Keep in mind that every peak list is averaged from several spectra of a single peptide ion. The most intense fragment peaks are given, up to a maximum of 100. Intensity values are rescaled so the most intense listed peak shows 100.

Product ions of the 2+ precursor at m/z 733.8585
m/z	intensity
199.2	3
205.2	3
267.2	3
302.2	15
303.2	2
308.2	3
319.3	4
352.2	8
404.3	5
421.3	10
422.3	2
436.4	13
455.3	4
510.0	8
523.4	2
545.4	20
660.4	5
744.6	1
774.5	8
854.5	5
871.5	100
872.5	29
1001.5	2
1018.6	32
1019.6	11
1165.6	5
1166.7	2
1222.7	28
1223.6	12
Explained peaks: 545.4 [y5+] | 660.4 [y6+] | 774.5 [y7+] | 871.5 [y8+] | 436.4 [y8++] | 1018.6 [y9+] | 510.0 [y9++] | 1165.6 [y10+] | 1222.7 [y11+] | 302.2 [b3+] | 854.5 [y8-NH3+] | 1001.5 [y9-NH3+] | 421.3 [a4+] | 872.5 [y8+ isotope] | 1019.6 [y9+ isotope] | 1166.7 [y10+ isotope] | 1223.6 [y11+ isotope]
Call: LMGFFPNDAEVAR
Match probability: 0.99
Other possibilities: none
Formula: C66H99N17O19S; Calculated monoisotopic mass: 1465.7024 Da; Matched intensity: 88%; Bond coverage: 7 of 12

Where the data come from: The specimen is from Zea mays. Ions fragmented via HCD. Fragment tolerance: 0.5 m/z.